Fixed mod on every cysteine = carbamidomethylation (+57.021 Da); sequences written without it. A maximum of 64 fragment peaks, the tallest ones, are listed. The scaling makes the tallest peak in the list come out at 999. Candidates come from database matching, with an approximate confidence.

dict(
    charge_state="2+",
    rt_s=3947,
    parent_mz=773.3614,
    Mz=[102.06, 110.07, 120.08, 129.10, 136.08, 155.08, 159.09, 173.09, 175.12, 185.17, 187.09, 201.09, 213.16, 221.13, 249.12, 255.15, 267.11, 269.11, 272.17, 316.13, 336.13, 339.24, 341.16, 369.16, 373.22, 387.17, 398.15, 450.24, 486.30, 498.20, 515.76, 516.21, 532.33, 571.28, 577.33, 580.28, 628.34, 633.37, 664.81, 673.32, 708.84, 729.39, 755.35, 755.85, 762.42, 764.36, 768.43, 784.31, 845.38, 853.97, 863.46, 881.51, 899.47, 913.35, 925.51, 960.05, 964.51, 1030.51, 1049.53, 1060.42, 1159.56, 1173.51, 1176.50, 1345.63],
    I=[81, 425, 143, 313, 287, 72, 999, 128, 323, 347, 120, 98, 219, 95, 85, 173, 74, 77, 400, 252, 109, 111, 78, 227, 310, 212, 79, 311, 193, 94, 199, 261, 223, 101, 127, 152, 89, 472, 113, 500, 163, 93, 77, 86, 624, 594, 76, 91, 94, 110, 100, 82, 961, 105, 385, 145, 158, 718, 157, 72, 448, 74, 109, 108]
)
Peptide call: EAWEMHEFLTPR, probability 99%
Modified residues: none
Molecular formula: C70H100N18O20S
Monoisotopic mass: 1544.7082 Da
Cleavages seen: 11 of 11
Protein: InaD-like protein (PATJ, Q8NI35)
Residues: 849-860
Taxon: Homo sapiens
Labelled peaks:
175.12	y1
272.17	y2
373.22	y3
486.30	y4
633.37	y5
762.42	y6
899.47	y7
450.24	y7++
1030.51	y8
515.76	y8++
1159.56	y9
580.28	y9++
1345.63	y10
673.32	y10++
708.84	y11++
201.09	b2
387.17	b3
516.21	b4
784.31	b6
913.35	b7
1060.42	b8
1173.51	b9
255.15	y2-NH3
571.28	y9-H2O++
664.81	y10-NH3++
369.16	b3-H2O
498.20	b4-H2O
102.06	a1
173.09	a2
764.36	precursor-H2O++
267.11	internal HE
269.11	internal MH
316.13	internal WE
398.15	internal EMH
110.07	immonium H
120.08	immonium F
159.09	immonium W

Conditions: The sample was obtained from Homo sapiens. The sample: material: kidney tissue; method: LC-MS/MS, Q Exactive HF. The protease here was trypsin. Method used for fragmentation: HCD.